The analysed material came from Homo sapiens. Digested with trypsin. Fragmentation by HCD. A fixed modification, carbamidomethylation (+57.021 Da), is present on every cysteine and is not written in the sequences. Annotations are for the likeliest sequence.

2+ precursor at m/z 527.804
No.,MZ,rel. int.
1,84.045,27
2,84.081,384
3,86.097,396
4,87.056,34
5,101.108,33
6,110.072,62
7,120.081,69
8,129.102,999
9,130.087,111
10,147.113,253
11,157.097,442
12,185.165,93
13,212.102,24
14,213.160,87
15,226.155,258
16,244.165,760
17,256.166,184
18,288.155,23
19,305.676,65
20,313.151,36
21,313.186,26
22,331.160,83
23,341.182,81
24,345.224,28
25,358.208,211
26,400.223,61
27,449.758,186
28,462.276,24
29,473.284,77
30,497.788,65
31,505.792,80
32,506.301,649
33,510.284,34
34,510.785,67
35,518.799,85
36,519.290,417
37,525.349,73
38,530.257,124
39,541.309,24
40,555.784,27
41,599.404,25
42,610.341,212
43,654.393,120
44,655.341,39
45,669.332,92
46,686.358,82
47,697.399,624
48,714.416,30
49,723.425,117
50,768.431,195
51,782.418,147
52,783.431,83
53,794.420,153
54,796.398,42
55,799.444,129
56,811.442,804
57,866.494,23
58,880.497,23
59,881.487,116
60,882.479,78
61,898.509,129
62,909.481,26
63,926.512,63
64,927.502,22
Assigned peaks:
147.11 y1
244.17 y2
358.21 y3
530.26 y5
686.36 y6
799.44 y7
400.22 y7^2
898.51 y8
449.76 y8^2
157.10 b1
256.17 b2
525.35 b4
697.40 b6
811.44 b7
130.09 y1-NH3
226.16 y2-H2O
341.18 y3-NH3
669.33 y6-NH3
782.42 y7-NH3
880.50 y8-H2O
881.49 y8-NH3
794.42 b7-NH3
129.10 a1
518.80 precursor-H2O^2
519.29 precursor-NH3^2
185.17 int. VL-CO
212.10 int. NP
213.16 int. VL
84.08 immonium K-NH3
86.10 immonium L/I
87.06 immonium N
101.11 immonium K
Best hit: [Carbamyl]-IVLRGDNPK - secure
Modifications: carbamylation on the N-terminus
Elemental formula: C45H79N15O14
Share of listed intensity explained: 75%
Bond coverage: 7 of 8
Order not shown by the fragments: G5-D6